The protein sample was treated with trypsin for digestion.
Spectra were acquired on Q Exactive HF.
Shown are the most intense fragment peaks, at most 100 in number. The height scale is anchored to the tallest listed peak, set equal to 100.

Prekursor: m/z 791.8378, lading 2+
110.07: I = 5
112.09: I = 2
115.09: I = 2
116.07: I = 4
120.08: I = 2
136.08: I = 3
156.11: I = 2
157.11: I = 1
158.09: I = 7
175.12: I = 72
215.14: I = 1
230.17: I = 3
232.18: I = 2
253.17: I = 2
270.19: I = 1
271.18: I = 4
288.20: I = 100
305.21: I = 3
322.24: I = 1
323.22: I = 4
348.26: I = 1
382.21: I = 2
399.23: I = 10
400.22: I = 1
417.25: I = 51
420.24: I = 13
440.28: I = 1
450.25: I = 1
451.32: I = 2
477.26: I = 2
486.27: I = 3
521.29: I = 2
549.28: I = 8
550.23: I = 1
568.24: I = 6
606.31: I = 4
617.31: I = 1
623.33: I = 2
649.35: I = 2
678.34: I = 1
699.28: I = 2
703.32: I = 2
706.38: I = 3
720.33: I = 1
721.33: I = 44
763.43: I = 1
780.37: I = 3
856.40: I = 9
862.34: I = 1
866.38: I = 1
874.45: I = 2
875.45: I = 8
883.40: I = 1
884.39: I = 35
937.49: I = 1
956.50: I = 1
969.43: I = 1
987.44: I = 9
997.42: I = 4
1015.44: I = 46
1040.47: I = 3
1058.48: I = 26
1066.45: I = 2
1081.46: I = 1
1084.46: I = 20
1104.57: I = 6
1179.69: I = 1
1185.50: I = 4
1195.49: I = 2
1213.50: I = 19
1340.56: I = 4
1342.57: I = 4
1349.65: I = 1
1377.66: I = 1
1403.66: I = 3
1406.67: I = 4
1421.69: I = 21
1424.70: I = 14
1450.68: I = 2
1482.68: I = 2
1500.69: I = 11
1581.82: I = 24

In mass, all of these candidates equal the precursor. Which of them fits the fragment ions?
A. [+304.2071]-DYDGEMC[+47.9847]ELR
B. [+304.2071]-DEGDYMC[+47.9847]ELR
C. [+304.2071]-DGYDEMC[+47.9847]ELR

B: [+304.2071]-DEGDYMC[+47.9847]ELR.

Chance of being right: 90%
What each peak is: 175.12 y1 +R; 288.20 y2 +L; 417.25 y3 +E; 568.24 y4 +C[+47.9847]; 699.28 y5 +M; 862.34 y6 +Y; 420.24 b1 +[+304.2071]-D; 549.28 b2 +E; 606.31 b3 +G; 721.33 b4 +D; 884.39 b5 +Y; 1015.44 b6 +M; 157.11 y1-H2O; 158.09 y1-NH3; 270.19 y2-H2O; 271.18 y2-NH3; 399.23 y3-H2O; 400.22 y3-NH3; 550.23 y4-H2O; 703.32 b4-H2O; 866.38 b5-H2O; 997.42 b6-H2O; 521.29 a2; 856.40 a5; 987.44 a6; 112.09 R-NH3 immonium; 136.08 Y immonium; 305.21 tag ion